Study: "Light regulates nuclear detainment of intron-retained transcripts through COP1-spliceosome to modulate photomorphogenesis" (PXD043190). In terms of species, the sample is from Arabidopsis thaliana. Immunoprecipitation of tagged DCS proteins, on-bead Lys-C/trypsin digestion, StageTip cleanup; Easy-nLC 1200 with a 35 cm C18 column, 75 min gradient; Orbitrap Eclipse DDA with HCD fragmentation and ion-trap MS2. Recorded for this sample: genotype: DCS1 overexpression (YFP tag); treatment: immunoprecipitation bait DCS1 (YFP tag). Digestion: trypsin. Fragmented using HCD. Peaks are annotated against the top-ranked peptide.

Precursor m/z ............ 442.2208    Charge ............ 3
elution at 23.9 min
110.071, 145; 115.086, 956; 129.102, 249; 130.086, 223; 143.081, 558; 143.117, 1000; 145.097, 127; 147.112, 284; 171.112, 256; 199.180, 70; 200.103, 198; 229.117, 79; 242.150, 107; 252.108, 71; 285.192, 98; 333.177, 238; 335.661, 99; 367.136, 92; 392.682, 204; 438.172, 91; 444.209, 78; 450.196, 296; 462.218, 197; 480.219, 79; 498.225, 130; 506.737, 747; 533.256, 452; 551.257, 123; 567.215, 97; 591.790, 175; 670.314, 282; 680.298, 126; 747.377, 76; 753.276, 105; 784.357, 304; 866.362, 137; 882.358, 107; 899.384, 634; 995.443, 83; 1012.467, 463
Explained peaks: 110.071 -> immonium H; 115.086 -> a2; 129.102 -> y1-18; 130.086 -> y1-17; 143.081 -> b2; 143.117 -> int GI-28; 147.112 -> y1; 171.112 -> int GI; 200.103 -> b3; 229.117 -> int LD; 242.150 -> int AGI; 252.108 -> int NH; 333.177 -> y3; 335.661 -> y6^2; 367.136 -> int DNH; 392.682 -> y7^2; 438.172 -> int DNHA; 444.209 -> y4-18; 450.196 -> y8^2; 462.218 -> y4; 480.219 -> int LDNH; 498.225 -> y9-17^2; 506.737 -> y9^2; 533.256 -> y5; 591.790 -> y11^2; 670.314 -> y6; 784.357 -> y7; 882.358 -> y8-17; 899.384 -> y8; 995.443 -> y9-17; 1012.467 -> y9
Sequences that fit:
1. AAGILDNHAEGEK [0.99]
Modified residues: none
Chemical formula: C55H89N17O21
Calculated mass: 1323.6419 Da
Bonds covered: 10 of 12
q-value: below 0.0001
Neutral mass: 1323.641 Da
Order not fixed by the main ion series: G11-E12